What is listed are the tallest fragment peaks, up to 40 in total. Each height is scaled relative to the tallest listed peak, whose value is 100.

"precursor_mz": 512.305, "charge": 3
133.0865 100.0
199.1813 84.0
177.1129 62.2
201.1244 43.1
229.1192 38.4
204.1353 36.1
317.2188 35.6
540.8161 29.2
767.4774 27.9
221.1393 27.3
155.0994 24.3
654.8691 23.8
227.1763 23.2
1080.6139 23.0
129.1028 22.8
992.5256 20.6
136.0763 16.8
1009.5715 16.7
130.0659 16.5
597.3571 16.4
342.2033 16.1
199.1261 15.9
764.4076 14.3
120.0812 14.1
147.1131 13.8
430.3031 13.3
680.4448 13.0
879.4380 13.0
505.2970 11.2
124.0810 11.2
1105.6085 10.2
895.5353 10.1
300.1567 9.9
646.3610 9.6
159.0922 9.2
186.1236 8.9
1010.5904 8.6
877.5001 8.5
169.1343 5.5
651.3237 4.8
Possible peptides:
- LLDLANQSHLILGK (confident)
Elemental formula: C69H119N19O20
Share of listed intensity explained: 61%
Bond coverage: 12 of 13
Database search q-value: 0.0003
Explained peaks:
- y1 +K, 147.1131
- y2 +G, 204.1353
- y3 +L, 317.2188
- y4 +I, 430.3031
- y6 +HL, 680.4448
- y7 +S, 767.4774
- y8 +Q, 895.5353
- y9 +N, 1009.5715
- y9^2, 505.2970
- y10 +A, 1080.6139
- y10^2, 540.8161
- y11^2 +L, 597.3571
- y12^2 +D, 654.8691
- b2 +LL, 227.1763
- b3 +D, 342.2033
- b9, 992.5256
- b10 +L, 1105.6085
- y1-18, 129.1028
- y2-18, 186.1236
- y12-17^2, 646.3610
- a2, 199.1813
- internal LD-28, 201.1244
- internal LD, 229.1192
- internal DLA, 300.1567

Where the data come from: The digest was prepared with trypsin. Fragmentation: HCD; instrument: Q Exactive.